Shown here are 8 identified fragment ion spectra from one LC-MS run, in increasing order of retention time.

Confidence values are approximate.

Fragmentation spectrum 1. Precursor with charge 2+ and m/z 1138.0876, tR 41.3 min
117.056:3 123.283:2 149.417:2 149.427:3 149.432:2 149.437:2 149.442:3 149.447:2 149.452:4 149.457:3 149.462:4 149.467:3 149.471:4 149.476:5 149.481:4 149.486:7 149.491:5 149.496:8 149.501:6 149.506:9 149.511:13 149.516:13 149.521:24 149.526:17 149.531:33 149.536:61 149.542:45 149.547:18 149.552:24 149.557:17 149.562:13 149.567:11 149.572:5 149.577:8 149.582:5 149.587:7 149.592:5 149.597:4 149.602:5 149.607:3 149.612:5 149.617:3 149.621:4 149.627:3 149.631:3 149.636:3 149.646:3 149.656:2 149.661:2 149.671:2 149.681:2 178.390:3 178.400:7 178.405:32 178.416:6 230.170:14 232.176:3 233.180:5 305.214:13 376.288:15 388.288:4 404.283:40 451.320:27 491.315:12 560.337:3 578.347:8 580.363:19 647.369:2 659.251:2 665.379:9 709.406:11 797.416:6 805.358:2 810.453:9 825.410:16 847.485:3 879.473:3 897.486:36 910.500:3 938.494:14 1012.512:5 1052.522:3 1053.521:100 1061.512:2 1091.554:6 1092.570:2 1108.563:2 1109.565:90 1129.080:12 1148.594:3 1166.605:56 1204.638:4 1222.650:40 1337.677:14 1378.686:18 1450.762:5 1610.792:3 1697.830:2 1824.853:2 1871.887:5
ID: [+304.2071]-VSSSC[+57.0215]LDLPDSTEEK[+304.2071] (confident, 99%)
Peak annotations:
  305.214 cleaved tag
  376.288 a1
  404.283 b1
  451.320 y1
  491.315 b2
  560.337 b3-18
  578.347 b3
  580.363 y2
  647.369 b4-18
  659.251 internal-PDSTEE
  665.379 b4
  709.406 y3
  797.416 a5
  810.453 y4
  825.410 b5
  879.473 y5-18
  897.486 y5
  910.500 a6
  938.494 b6
  1012.512 y6
  1053.521 b7
  1091.554 y7-18
  1109.565 y7
  1129.080 prec-18(2+)
  1148.594 b8-18
  1166.605 b8
  1204.638 y8-18
  1222.650 y8
  1337.677 y9
  1378.686 b10
  1450.762 y10
  1610.792 y11
  1697.830 y12
  1824.853 b14
  1871.887 y14

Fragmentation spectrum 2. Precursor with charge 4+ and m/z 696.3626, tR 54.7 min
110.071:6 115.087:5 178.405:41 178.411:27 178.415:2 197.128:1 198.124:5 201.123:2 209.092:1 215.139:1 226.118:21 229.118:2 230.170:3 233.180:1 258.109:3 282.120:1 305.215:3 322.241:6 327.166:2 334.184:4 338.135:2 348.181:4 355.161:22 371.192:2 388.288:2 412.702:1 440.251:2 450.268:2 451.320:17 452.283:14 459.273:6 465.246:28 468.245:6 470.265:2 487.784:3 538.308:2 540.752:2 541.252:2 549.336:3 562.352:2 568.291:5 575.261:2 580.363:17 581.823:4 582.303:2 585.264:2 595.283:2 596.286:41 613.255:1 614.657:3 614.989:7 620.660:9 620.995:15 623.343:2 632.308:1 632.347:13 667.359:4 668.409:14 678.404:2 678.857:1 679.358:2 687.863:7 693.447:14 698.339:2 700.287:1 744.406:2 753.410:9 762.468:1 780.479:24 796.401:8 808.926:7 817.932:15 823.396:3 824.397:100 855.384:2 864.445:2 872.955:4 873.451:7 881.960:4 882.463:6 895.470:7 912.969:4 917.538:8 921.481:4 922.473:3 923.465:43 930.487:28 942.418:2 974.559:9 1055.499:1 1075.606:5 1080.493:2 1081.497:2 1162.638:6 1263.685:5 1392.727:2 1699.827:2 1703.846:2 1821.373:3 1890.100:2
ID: [+304.2071]-C[+57.0215]MVEVPQELETSTGHSLEK[+304.2071] (confident, 99%)
Peak annotations:
  110.071 immonium H
  197.128 internal-VP
  198.124 internal-PQ-28
  201.123 internal-SL
  226.118 internal-PQ
  229.118 internal-VE
  258.109 internal-QE
  282.120 internal-GHS
  305.215 cleaved tag
  355.161 internal-PQE
  371.192 internal-QEL
  450.268 y5-18(2+)
  451.320 y1
  459.273 y5(2+)
  465.246 b1
  468.245 internal-PQEL
  487.784 y6(2+)
  538.308 y7(2+)
  562.352 y2-18
  568.291 a2
  580.363 y2
  581.823 y8(2+)
  596.286 b2
  620.660 y14(3+)
  620.995 y14(3+) 13C
  623.343 y9-18(2+)
  632.347 y9(2+)
  667.359 a3
  687.863 y10-18(2+)
  693.447 y3
  698.339 internal-PQELET
  744.406 y11-18(2+)
  753.410 y11(2+)
  762.468 y4-18
  780.479 y4
  796.401 a4
  808.926 y12-18(2+)
  817.932 y12(2+)
  824.397 b4
  872.955 y13-18(2+)
  873.451 y13-17(2+)
  881.960 y13(2+)
  882.463 y13(2+) 13C
  895.470 a5
  917.538 y5
  921.481 y14-18(2+)
  923.465 b5
  930.487 y14(2+)
  974.559 y6
  1075.606 y7
  1162.638 y8
  1263.685 y9
  1392.727 y10

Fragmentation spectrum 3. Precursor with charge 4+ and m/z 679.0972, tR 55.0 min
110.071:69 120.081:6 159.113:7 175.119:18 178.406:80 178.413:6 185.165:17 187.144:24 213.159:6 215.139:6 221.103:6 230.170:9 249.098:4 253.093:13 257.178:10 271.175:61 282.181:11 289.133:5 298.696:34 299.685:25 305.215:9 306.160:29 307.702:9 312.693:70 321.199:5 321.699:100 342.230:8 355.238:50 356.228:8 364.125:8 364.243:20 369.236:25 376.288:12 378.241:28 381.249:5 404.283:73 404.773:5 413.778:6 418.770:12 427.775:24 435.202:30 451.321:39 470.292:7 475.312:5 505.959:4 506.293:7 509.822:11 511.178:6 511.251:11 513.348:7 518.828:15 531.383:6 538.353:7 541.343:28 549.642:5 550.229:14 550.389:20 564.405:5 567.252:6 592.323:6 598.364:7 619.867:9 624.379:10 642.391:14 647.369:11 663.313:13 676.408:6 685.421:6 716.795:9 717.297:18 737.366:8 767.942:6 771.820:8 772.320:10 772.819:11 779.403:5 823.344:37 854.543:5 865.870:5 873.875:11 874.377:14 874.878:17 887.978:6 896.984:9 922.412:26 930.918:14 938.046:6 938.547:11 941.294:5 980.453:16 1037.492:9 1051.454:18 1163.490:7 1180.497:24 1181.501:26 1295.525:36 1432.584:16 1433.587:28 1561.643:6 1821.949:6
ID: [+304.2071]-VHTIVISVQHDEEVC[+57.0215]LDEMR (confident, 99%)
Peak annotations:
  110.071 immonium H
  175.119 y1
  185.165 internal-IV-28
  187.144 internal-TI-28
  213.159 internal-IV
  215.139 internal-TI
  253.093 internal-HD
  271.175 b2(2+)
  289.133 y2-17
  305.215 cleaved tag
  306.160 y2
  312.693 b3-18(2+)
  321.699 b3(2+)
  369.236 b4-18(2+)
  376.288 a1
  378.241 b4(2+)
  404.283 b1
  418.770 b5-18(2+)
  427.775 b5(2+)
  435.202 y3
  475.312 b6-18(2+)
  511.178 internal-HDEE
  513.348 a2
  518.828 b7-18(2+)
  541.343 b2
  550.229 y4
  624.379 b3-18
  642.391 b3
  663.313 y5
  716.795 y11(2+)
  771.820 y12-18(2+)
  772.320 y12-18(2+) 13C
  772.819 y12-18(2+) 13C2
  823.344 y6
  854.543 b5
  873.875 y14(2+)
  874.377 y14(2+) 13C
  874.878 y14(2+) 13C2
  922.412 y7
  1051.454 y8
  1180.497 y9
  1181.501 y9 13C
  1295.525 y10
  1432.584 y11

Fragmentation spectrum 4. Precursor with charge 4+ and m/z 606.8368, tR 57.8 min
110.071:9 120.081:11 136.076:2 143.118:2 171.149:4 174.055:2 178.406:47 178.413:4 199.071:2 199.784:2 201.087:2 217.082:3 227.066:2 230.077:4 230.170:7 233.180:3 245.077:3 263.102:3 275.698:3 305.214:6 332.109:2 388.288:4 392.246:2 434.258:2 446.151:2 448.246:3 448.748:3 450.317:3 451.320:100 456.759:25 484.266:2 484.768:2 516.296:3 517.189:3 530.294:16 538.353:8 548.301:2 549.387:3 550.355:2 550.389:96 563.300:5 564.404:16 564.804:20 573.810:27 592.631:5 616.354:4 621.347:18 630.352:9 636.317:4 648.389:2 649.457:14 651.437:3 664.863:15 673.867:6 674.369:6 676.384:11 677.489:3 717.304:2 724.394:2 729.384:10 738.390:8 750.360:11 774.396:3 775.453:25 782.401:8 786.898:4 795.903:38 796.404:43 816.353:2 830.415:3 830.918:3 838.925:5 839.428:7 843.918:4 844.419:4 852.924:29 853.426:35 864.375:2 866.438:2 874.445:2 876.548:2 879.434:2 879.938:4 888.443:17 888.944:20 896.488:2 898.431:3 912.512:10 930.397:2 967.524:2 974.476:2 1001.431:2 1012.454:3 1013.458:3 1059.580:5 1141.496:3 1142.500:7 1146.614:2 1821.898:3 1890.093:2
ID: [+304.2071]-EEIVHFSISEDNAVVK[+304.2071] (confident, 99%)
Peak annotations:
  110.071 immonium H
  120.081 immonium F
  199.071 internal-SE-18
  217.082 internal-SE
  227.066 internal-ED-18
  230.077 internal-DN
  245.077 internal-ED
  275.698 y2(2+)
  305.214 cleaved tag
  332.109 internal-SED
  434.258 b1
  446.151 internal-SEDN
  451.320 y1
  456.759 b5(2+)
  530.294 b6(2+)
  550.389 y2
  563.300 b2
  564.804 b7-18(2+)
  573.810 b7(2+)
  621.347 y14(3+)
  630.352 b8(2+)
  648.389 a3
  649.457 y3
  664.863 b9-18(2+)
  673.867 b9(2+)
  674.369 b9(2+) 13C
  676.384 b3
  729.384 b10-18(2+)
  738.390 b10(2+)
  775.453 b4
  786.898 b11-18(2+)
  795.903 b11(2+)
  796.404 b11(2+) 13C
  843.918 b12-18(2+)
  844.419 b12-17(2+)
  852.924 b12(2+)
  853.426 b12(2+) 13C
  879.434 b13-18(2+)
  879.938 b13-17(2+)
  888.443 b13(2+)
  888.944 b13(2+) 13C
  912.512 b5
  1059.580 b6
  1146.614 b7

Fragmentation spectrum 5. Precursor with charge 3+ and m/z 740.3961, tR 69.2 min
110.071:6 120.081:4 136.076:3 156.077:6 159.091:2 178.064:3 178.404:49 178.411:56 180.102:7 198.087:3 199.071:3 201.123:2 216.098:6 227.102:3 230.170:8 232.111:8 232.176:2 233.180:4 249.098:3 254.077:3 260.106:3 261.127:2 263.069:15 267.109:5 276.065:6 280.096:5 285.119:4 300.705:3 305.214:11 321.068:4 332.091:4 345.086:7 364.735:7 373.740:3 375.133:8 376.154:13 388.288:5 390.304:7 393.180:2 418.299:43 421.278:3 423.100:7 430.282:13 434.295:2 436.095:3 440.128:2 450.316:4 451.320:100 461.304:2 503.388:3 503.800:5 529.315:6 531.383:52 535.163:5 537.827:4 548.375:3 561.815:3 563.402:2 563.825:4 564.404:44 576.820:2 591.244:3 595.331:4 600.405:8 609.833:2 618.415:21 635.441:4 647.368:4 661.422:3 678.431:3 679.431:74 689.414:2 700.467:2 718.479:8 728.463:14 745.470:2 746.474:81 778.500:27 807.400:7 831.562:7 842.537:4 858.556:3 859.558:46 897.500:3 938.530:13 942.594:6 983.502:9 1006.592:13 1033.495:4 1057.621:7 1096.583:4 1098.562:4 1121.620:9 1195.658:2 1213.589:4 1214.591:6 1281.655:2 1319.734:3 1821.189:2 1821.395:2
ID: [+304.2071]-LISQLM[+15.9949]DC[+57.0215]C[+57.0215]VDIK[+304.2071] (confident, 99%)
Peak annotations:
  198.087 internal-SQ-18
  201.123 internal-IS
  216.098 internal-SQ
  232.111 internal-C[+57.0215]V-28
  260.106 internal-C[+57.0215]V
  261.127 internal-LM[+15.9949]
  263.069 internal-M[+15.9949]D
  276.065 internal-DC[+57.0215]
  305.214 cleaved tag
  321.068 internal-C[+57.0215]C[+57.0215]
  375.133 internal-C[+57.0215]VD
  376.154 internal-LM[+15.9949]D
  390.304 a1
  418.299 b1
  423.100 internal-M[+15.9949]DC[+57.0215]
  434.295 y1-17
  436.095 internal-DC[+57.0215]C[+57.0215]
  451.320 y1
  503.388 a2
  531.383 b2
  535.163 internal-DC[+57.0215]C[+57.0215]V
  564.404 y2
  600.405 b3-18
  618.415 b3
  661.422 y3-18
  679.431 y3
  718.479 a4
  728.463 b4-18
  746.474 b4
  778.500 y4
  831.562 a5
  842.537 b5-17
  859.558 b5
  938.530 y5
  942.594 b6-64
  1006.592 b6
  1057.621 b7-64
  1098.562 y6
  1121.620 b7
  1213.589 y7
  1214.591 y7 13C
  1281.655 b8

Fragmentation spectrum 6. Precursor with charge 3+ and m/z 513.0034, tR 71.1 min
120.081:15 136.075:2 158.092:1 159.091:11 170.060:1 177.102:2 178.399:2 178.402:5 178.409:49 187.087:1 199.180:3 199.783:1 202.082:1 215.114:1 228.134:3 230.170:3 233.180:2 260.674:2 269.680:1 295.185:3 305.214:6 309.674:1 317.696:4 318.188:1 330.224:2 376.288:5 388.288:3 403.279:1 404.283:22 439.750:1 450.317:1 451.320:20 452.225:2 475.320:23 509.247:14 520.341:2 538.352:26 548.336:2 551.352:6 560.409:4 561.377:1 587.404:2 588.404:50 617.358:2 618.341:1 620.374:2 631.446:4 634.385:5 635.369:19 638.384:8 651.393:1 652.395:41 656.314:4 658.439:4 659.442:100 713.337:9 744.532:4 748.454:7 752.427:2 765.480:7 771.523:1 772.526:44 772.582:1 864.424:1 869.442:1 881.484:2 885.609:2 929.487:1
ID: [+304.2071]-VALALLNSK[+304.2071] (confident, 99%)
Peak annotations:
  202.082 internal-NS
  228.134 internal-LN
  260.674 y2-18(2+)
  269.680 y2(2+)
  305.214 cleaved tag
  317.696 y3-18(2+)
  318.188 y3-17(2+)
  376.288 a1
  404.283 b1
  451.320 y1
  475.320 b2
  520.341 y2-18
  538.352 y2
  560.409 a3
  588.404 b3
  631.446 a4
  634.385 y3-18
  635.369 y3-17
  652.395 y3
  659.442 b4
  744.532 a5
  748.454 y4-17
  765.480 y4
  772.526 b5
  885.609 b6

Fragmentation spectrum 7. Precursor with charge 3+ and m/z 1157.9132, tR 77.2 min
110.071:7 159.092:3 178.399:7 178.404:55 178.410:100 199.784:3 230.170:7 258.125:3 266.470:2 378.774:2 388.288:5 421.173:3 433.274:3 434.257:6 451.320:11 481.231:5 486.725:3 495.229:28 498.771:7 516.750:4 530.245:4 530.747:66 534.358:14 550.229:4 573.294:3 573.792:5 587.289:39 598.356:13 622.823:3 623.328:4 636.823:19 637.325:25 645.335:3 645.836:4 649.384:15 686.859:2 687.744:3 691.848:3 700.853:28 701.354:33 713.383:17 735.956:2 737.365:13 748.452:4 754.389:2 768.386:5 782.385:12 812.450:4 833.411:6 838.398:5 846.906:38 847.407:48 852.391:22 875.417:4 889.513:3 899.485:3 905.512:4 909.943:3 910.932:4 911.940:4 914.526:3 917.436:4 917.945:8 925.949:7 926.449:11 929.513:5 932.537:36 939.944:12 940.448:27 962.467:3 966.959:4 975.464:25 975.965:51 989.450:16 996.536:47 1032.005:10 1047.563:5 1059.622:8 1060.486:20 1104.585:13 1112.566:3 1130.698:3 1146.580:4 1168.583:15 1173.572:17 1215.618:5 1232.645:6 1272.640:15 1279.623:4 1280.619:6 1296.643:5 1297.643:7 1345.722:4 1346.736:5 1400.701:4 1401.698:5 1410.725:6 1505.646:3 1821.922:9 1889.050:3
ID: [+304.2071]-ESTDDHAIVQYEWALLQGDPSVDM[+15.9949]K[+304.2071] (confident, 99%)
Peak annotations:
  110.071 immonium H
  159.092 immonium W
  258.125 internal-WA
  421.173 internal-QYE
  434.257 b1
  451.320 y1
  495.229 b6(2+)
  498.771 y6(2+)
  530.747 b7(2+)
  534.358 y2-64
  550.229 internal-YEWA
  587.289 b8(2+)
  598.356 y2
  636.823 b9(2+)
  637.325 b9(2+) 13C
  649.384 y3-64
  691.848 b10-18(2+)
  700.853 b10(2+)
  701.354 b10(2+) 13C
  713.383 y3
  737.365 b4
  748.452 y4-64
  782.385 b11(2+)
  812.450 y4
  838.398 b12-17(2+)
  846.906 b12(2+)
  847.407 b12(2+) 13C
  852.391 b5
  899.485 y5
  932.537 y6-64
  939.944 b13(2+)
  966.959 b14-17(2+)
  975.464 b14(2+)
  975.965 b14(2+) 13C
  989.450 b6
  996.536 y6
  1032.005 b15(2+)
  1047.563 y7-64
  1060.486 b7
  1104.585 y8-64
  1168.583 y8
  1173.572 b8
  1232.645 y9-64
  1272.640 b9
  1279.623 y9-17
  1280.619 y9-17 13C
  1296.643 y9
  1297.643 y9 13C
  1345.722 y10-64
  1346.736 y10-64 13C
  1400.701 b10
  1401.698 b10 13C

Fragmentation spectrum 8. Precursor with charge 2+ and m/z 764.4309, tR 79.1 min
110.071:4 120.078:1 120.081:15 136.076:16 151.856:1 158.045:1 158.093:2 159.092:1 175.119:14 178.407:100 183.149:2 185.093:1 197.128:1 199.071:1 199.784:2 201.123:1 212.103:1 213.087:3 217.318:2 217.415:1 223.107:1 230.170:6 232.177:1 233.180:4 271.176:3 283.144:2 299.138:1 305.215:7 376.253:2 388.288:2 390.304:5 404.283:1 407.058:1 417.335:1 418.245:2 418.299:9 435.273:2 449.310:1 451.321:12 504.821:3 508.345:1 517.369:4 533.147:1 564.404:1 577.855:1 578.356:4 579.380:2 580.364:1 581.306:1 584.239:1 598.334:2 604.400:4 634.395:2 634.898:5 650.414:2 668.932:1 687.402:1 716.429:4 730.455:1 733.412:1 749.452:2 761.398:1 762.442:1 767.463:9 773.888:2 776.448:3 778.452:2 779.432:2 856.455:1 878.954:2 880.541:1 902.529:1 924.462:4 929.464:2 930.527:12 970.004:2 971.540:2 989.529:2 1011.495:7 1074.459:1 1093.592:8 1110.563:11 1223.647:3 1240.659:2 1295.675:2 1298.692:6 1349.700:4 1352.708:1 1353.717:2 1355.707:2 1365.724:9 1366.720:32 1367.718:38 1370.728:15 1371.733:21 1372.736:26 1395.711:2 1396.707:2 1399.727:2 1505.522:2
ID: [+304.2071]-LVSYYYFLR (confident, 99%)
Peak annotations:
  120.081 immonium F
  136.076 immonium Y
  158.093 y1-17
  175.119 y1
  271.176 y2-17
  305.215 cleaved tag
  390.304 a1
  418.245 y3-17
  418.299 b1
  435.273 y3
  517.369 b2
  581.306 y4-17
  598.334 y4
  604.400 b3
  749.452 b4-18
  761.398 y5
  767.463 b4
  902.529 a5
  924.462 y6
  930.527 b5
  1011.495 y7
  1093.592 b6
  1110.563 y8
  1240.659 b7

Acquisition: Taxonomy: Homo sapiens. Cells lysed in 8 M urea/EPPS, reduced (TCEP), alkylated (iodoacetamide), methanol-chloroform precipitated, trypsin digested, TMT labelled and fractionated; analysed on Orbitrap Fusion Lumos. The enzyme used for digestion was trypsin. Fragmentation by HCD; spectra measured on Orbitrap Fusion Lumos.